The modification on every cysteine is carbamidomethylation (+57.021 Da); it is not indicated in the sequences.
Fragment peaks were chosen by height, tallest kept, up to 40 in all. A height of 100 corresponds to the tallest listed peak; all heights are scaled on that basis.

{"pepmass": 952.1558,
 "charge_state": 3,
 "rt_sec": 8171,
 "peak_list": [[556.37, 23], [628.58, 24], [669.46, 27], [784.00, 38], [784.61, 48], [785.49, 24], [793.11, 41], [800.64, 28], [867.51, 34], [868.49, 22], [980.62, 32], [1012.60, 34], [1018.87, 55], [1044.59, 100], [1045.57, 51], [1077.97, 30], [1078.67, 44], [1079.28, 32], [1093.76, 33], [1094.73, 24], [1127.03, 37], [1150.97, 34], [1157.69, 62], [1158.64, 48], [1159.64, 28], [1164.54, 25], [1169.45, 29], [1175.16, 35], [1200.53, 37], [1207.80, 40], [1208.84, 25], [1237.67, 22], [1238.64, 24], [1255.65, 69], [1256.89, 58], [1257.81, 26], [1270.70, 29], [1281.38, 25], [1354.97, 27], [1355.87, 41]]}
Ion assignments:
y4+	556.37
y5+	669.46
y8+	1044.59
y9+	1157.69
y10+	1270.70
y13++	800.64
y19++	1169.45
b8+	1012.60
b10+	1255.65
b10++	628.58
b13++	793.11
b18++	1093.76
b20++	1207.80
b21++	1281.38
b22++	1354.97
b10-H2O+	1237.67
b10-NH3+	1238.64
y6+ or b6+	784.61
y8+ isotope	1045.57
y9+ isotope	1158.64
Best hit: YLQLHEIDKDPMTLIIM[+15.9949]DIDFFK
Match confidence: very strong, 99%
Alternative assignments: none in contention
Theoretical neutral mass: 2853.4333 Da
Precursor mass error: +4.3 ppm
Intensity explained: 53%
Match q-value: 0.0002
Order not fixed by the main ion series: Y1-L4, H5-D8, K9-D10, P11-T13, I16-D18

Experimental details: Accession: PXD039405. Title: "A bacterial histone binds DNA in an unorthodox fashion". Recorded for this sample: organism: Bdellovibrio bacteriovorus; material: cells; extract: sucrose gradient top fraction (soluble cytosolic proteins); method: LTQ Orbitrap Velos, CID, 120 min stepped gradient. The protease here was trypsin. Fragmentation method: CID. Expect fragment mass errors of up to 0.5 m/z.